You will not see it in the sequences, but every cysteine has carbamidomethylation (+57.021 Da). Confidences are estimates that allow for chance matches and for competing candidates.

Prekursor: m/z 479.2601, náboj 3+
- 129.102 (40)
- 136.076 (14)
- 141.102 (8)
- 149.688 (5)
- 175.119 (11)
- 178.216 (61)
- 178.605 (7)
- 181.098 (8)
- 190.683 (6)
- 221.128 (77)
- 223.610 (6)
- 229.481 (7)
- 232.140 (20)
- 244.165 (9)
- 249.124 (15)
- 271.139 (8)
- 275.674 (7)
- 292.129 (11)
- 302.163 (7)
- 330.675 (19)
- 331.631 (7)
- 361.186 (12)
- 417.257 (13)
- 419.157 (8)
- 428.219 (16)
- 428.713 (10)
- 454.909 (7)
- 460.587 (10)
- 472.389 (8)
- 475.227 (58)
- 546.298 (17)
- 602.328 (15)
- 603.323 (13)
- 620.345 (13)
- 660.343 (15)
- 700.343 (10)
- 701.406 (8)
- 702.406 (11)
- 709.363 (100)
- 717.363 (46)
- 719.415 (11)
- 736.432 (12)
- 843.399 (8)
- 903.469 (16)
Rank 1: KIYQSVK[GG]NEGR
ID confidence: confident
Lower-ranked matches: none found
Modified residues: a diglycine remnant of ubiquitin on K7 | Formula: C61H102N20O20 | Calculated mass: 1434.7579 Da | From protein: Helicase-like transcription factor (HLTF, Q14527) | Organism: Homo sapiens | Neutral mass: 1434.758 Da
Ions assigned:
Imm-Y	136.076
y(1)	175.119
y(3)++	181.098
y(2)	232.140
b(5)-NH3++	302.163
y(3)	361.186
y(4)	475.227
b(5)-H2O	602.328
b(5)-NH3	603.323
b(5)	620.345
y(5)-NH3	700.343
b(6)-H2O	701.406
y(5)	717.363
b(6)	719.415
y(7)	903.469

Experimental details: Organism of origin: Homo sapiens. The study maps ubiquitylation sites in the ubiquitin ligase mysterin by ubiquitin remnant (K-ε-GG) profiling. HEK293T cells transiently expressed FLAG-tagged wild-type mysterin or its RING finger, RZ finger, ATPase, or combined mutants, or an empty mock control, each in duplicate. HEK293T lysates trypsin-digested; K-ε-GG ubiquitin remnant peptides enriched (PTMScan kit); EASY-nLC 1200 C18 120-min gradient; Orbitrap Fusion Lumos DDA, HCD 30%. Experimental condition: strain: HEK293T; material: cells; genotype: mysterin RZ finger mutant (H4509A) overexpression; extract: K-ε-GG ubiquitin remnant peptide enrichment. Digest: trypsin. Fragmentation by HCD; spectra measured on Orbitrap Fusion Lumos.